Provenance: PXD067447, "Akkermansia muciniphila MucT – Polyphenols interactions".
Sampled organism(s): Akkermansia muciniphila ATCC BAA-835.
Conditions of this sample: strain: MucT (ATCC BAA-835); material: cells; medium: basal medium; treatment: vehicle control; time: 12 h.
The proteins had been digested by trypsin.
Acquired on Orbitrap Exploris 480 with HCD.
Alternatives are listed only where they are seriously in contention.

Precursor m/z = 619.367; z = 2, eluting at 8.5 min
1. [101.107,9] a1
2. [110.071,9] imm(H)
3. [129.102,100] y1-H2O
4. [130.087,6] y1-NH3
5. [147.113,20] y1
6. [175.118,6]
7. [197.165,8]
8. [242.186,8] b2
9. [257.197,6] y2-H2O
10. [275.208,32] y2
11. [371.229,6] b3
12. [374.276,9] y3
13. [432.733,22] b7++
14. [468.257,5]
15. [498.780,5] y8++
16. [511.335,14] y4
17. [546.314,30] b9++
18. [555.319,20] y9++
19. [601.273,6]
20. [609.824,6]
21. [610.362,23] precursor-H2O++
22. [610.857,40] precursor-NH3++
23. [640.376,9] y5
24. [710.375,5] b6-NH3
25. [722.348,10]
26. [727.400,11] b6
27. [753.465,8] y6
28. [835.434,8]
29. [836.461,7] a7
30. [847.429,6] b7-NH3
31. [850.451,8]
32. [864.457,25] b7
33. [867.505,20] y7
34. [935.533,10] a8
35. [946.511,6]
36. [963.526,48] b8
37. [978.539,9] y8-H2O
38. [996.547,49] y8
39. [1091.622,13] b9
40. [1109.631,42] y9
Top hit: KLENLEHVKK, very high, 99%
Modifications: none
Share of listed intensity explained: 91%
Bonds covered: 9 of 9
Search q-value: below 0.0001
Measured neutral mass: 1236.719 Da